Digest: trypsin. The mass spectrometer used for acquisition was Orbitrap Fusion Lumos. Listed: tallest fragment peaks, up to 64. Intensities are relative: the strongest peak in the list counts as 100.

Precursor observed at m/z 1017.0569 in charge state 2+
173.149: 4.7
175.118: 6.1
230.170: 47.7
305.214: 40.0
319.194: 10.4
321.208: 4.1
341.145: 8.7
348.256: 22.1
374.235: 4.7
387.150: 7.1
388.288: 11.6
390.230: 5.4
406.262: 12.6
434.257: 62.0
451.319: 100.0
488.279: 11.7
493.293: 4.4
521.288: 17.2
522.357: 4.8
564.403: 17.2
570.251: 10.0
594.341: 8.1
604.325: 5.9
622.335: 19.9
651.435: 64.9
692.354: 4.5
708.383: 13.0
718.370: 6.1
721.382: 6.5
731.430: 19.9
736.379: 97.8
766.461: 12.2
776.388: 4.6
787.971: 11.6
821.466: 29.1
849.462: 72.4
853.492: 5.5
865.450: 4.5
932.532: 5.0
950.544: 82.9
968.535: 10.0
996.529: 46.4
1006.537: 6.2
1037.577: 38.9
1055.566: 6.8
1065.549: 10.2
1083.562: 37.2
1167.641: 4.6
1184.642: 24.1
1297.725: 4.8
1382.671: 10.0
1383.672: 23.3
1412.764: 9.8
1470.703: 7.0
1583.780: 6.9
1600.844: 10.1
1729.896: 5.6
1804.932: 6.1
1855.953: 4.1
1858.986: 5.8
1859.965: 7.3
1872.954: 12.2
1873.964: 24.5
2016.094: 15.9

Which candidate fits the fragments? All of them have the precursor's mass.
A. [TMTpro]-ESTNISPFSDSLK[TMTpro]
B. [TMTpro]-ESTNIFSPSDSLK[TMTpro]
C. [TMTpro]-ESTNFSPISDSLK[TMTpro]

B, [TMTpro]-ESTNIFSPSDSLK[TMTpro]. Count the b and y ions that match: 13 for A, 17 for B and 11 for C.

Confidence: near certain, 99%
Peak labels:
mz,ion
305.214,intact tag
387.150,SPSD internal
406.262,a1
434.257,b1
451.319,y1
493.293,a2
521.288,b2
564.403,y2
594.341,a3
604.325,b3-18
622.335,b3
651.435,y3
708.383,a4
718.370,b4-18
736.379,b4
766.461,y4
821.466,a5
849.462,b5
853.492,y5
932.532,y6-18
950.544,y6
968.535,a6
996.529,b6
1037.577,y7
1055.566,a7
1065.549,b7-18
1083.562,b7
1184.642,y8
1297.725,y9
1382.671,b10